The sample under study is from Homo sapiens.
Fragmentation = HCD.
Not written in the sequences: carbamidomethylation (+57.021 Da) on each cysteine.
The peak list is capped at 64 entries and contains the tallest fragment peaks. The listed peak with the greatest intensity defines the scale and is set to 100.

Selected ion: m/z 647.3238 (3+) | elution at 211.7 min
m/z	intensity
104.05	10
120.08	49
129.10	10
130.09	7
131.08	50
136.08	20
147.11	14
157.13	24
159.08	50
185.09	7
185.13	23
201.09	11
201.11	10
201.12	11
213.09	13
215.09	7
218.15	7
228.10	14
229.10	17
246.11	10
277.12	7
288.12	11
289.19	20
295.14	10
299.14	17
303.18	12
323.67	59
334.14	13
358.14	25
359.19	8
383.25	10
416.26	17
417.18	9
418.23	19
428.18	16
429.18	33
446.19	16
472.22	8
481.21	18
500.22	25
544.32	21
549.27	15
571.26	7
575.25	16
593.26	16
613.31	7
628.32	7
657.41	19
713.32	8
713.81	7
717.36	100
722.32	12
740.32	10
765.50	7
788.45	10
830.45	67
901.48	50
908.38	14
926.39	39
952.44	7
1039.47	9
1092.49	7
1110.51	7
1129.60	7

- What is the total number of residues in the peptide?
  Residue count: 19.

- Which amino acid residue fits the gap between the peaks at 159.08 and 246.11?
  The spacing of 87.03 matches serine (S), whose residue mass is 87.03.

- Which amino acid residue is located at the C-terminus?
  Lysine [K].

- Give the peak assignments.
  147.11 y1 +K; 218.15 y2 +A; 289.19 y3 +A; 418.23 y4 +E; 549.27 y5 +M; 323.67 y6(2+) +P; 717.36 y7 +A; 359.19 y7(2+); 830.45 y8 +L; 901.48 y9 +A; 1129.60 y11 +DI; 159.08 b2 +SA; 246.11 b3 +S; 446.19 b5 +AE; 593.26 b6 +F; 740.32 b7 +F; 926.39 b9 +AD; 1039.47 b10 +I; 1110.51 b11 +A; 129.10 y1-H2O; 130.09 y1-NH3; 201.12 y2-NH3; 201.11 y4-NH3(2+); 628.32 y6-H2O; 228.10 b3-H2O; 299.14 b4-H2O; 428.18 b5-H2O; 575.25 b6-H2O; 722.32 b7-H2O; 908.38 b9-H2O; 1092.49 b11-H2O; 131.08 a2; 157.13 int IA-CO; 185.13 int IA; 201.09 int AE; 229.10 int PM; 277.12 int EF; 288.12 int SAE; 295.14 int FF; 334.14 int FAD; 358.14 int PME; 429.18 int APME; 481.21 int FFAD; 500.22 int PMEAA; 104.05 M immonium; 120.08 F immonium

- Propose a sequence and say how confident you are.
  SASAEFFADIALAPMEAAK - secure

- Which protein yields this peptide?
  Solute carrier family 25 member 3 (SLC25A3, Q00325), residues 169 to 187.

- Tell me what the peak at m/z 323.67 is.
  The signal at m/z 323.67 corresponds to y6(2+), namely the last 6 residues (PMEAAK), charge 2+.

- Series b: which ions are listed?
  b2, b3, b5, b6, b7, b9, b10 and b11.